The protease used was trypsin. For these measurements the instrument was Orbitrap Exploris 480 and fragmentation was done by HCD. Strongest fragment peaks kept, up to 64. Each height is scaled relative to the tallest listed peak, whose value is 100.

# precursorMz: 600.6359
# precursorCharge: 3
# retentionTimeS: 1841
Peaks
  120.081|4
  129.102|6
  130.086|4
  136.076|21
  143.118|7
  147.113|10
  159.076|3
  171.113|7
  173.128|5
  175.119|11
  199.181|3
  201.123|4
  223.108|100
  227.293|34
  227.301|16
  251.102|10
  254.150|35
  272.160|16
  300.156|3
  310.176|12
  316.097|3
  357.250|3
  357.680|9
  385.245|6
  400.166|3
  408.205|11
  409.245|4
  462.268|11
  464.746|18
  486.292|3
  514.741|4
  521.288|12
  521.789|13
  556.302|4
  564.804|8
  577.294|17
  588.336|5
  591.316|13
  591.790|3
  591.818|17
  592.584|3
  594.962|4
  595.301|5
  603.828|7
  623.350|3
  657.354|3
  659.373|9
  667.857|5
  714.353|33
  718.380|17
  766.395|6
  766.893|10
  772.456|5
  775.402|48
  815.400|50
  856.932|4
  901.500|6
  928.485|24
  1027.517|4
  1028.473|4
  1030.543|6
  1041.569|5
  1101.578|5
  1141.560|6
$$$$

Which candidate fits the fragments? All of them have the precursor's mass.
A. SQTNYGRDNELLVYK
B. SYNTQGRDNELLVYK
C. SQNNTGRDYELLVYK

(B)
b and y ions matched: 5 for A, 9 for B and 4 for C.

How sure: very strong, 99%
Interpreted peaks:
y1-H2O 129.102
y1-NH3 130.086
imm Y 136.076
y1 147.113
a2 223.108
b2 251.102
y2 310.176
y3 409.245
precursor-NH3³⁺ 594.962
precursor-NH3³⁺ isotope 595.301
y10²⁺ 603.828
y11²⁺ 667.857
y12²⁺ 718.380
y13-H2O²⁺ 766.395
y13-NH3²⁺ 766.893
y13²⁺ 775.402
y14²⁺ 856.932